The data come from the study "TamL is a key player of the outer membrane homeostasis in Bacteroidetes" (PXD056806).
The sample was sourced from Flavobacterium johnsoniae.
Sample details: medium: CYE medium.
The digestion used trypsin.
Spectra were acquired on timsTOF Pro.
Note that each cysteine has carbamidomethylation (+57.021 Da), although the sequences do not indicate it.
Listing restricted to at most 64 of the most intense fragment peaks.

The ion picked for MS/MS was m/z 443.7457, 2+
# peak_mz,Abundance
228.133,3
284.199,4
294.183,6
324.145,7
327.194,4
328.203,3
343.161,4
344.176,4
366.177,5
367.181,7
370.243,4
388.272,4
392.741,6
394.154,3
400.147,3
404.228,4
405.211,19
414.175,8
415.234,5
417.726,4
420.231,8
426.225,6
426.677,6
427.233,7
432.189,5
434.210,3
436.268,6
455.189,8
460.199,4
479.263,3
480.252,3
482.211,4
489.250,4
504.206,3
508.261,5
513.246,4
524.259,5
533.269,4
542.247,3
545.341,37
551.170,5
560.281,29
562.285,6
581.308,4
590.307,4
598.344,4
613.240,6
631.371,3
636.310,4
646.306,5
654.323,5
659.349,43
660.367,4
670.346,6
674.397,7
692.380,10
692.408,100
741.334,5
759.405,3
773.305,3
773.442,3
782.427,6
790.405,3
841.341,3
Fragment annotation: 659.35 -> y5 | 560.28 -> y4 | 405.21 -> y3-H2O | 294.18 -> y2 | 228.13 -> b2
Possible identities: {"NLVHEFK": "likely"}
Measured neutral mass: 885.477 Da